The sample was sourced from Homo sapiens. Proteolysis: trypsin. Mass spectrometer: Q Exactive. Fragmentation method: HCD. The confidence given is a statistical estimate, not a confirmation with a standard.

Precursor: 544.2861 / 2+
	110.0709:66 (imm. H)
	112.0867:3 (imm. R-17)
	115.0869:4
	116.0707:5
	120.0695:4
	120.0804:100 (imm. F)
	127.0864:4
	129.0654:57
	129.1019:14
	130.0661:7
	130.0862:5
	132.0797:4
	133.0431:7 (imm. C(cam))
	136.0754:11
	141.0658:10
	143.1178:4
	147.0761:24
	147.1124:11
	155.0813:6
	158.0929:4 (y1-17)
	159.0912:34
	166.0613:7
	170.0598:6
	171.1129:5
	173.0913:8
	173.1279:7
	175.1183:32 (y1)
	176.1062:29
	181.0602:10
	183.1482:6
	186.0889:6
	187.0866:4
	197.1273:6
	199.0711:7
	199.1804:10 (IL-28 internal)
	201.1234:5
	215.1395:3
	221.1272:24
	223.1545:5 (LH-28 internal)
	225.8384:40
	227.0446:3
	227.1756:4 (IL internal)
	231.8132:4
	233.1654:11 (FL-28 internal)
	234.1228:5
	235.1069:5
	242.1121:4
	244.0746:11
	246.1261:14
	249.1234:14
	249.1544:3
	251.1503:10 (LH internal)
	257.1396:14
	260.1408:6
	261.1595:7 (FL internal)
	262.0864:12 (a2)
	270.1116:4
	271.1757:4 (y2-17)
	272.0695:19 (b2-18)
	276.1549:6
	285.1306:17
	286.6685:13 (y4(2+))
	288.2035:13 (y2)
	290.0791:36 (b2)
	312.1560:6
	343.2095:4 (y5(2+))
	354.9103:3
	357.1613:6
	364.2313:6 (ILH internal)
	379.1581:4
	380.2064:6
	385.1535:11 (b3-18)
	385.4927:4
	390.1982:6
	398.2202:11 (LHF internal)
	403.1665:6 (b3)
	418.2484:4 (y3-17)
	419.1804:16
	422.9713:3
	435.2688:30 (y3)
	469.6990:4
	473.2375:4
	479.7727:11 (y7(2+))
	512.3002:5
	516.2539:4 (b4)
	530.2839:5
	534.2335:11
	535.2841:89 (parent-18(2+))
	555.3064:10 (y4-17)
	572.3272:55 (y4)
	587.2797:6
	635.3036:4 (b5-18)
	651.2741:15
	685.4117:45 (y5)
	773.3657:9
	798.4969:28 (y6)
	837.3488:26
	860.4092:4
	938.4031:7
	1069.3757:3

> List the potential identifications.
EC(cam)ILHFLR (confident, 99%)

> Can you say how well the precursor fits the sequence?
Error -6.2 ppm vs. calculated m/z 544.2895.